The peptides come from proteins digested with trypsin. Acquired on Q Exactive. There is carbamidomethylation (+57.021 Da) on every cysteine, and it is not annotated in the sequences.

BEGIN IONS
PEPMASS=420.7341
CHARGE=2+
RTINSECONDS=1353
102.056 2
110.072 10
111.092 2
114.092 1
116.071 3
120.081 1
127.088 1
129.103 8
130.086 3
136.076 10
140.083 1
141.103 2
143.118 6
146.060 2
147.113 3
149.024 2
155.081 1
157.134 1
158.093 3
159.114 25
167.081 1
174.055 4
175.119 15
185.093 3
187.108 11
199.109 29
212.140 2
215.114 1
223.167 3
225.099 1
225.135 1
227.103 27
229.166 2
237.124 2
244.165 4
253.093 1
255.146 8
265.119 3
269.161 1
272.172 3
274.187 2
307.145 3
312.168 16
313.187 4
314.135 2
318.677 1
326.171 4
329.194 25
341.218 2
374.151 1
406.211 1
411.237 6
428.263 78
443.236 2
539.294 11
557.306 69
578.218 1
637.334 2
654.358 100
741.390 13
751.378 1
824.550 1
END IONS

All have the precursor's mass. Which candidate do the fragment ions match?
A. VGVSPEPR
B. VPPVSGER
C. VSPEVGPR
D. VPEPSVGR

Answer: C

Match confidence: confident, 99%
Fragment matches: 102.056 [immonium E], 127.088 [GP-CO internal], 155.081 [GP internal], 158.093 [y(1)-NH3+], 159.114 [a(2)+], 167.081 [SP-H2O internal], 175.119 [y(1)+], 185.093 [SP internal], 187.108 [b(2)+], 199.109 [PE-CO internal], 227.103 [PE internal], 255.146 [y(2)-NH3+], 272.172 [y(2)+], 312.168 [y(3)-NH3+], 314.135 [SPE internal], 318.677 [y(6)-H2O++], 326.171 [PEV internal], 329.194 [y(3)+], 411.237 [y(4)-NH3+], 428.263 [y(4)+], 539.294 [y(5)-H2O+], 557.306 [y(5)+], 637.334 [y(6)-NH3+], 654.358 [y(6)+], 741.390 [y(7)+]